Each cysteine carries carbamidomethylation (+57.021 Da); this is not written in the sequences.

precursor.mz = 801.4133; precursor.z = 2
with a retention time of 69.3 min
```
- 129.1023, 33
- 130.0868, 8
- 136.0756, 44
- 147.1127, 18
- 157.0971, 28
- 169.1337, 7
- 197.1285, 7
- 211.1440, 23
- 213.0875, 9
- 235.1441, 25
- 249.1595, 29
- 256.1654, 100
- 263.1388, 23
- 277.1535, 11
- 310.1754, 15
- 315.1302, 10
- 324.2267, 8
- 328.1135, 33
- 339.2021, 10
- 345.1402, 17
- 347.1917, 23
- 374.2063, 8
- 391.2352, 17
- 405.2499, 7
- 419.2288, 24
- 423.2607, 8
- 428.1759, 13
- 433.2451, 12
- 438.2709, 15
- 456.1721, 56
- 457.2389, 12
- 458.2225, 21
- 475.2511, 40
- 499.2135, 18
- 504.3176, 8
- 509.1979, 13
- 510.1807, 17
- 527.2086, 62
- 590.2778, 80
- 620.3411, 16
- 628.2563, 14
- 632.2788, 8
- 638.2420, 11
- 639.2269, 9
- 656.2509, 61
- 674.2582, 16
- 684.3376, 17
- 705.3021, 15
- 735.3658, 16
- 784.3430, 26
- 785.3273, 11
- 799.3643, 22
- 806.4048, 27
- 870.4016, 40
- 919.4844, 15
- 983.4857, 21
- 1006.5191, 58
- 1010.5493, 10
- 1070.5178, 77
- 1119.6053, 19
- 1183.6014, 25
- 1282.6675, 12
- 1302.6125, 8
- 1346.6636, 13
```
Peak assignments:
- y_1 +K, 147.1127
- y_2 +Y, 310.1754
- y_3 +L, 423.2607
- y_5 +NM(+15.99), 684.3376
- y_6 +D, 799.3643
- y_7 +A, 870.4016
- y_8 +L, 983.4857
- y_9 +S, 1070.5178
- y_10 +I, 1183.6014
- y_11 +Y, 1346.6636
- b_2 +GV, 157.0971
- b_3 +V, 256.1654
- b_4 +Y, 419.2288
- y_1-NH3, 130.0868
- y_3-H2O, 405.2499
- y_5-CH4SO, 620.3411
- y_6-CH4SO, 735.3658
- y_7-CH4SO, 806.4048
- y_8-CH4SO, 919.4844
- y_9-CH4SO, 1006.5191
- y_10-CH4SO, 1119.6053
- y_11-CH4SO, 1282.6675
- a_2, 129.1023
- a_4, 391.2352
- imm. Y, 136.0756
First choice: GVVYISLADNM(+15.99)LYK (0.99)
Mods: oxidation on M11 | Precursor mass error: -3.1 ppm | Matched intensity: 46% | Backbone bonds with an ion: 11 of 13 | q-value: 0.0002 | Source protein: OmpA family protein (PBR_0350, D8DY01) | Location: 144-157 | Stretches of unproven order: G1-V2, N10-M11

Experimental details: The biological material was derived from Segatella baroniae B14. Protein extraction, SDS-PAGE, in-gel tryptic digest, STAGE tips; nano-LC (C18, 110 min gradient) on Q Exactive HF-X, label-free quantification with MaxQuant. Sample details: strain: B14; material: cells; medium: M2-B. Protease for the digest: trypsin. The data were collected using HCD fragmentation.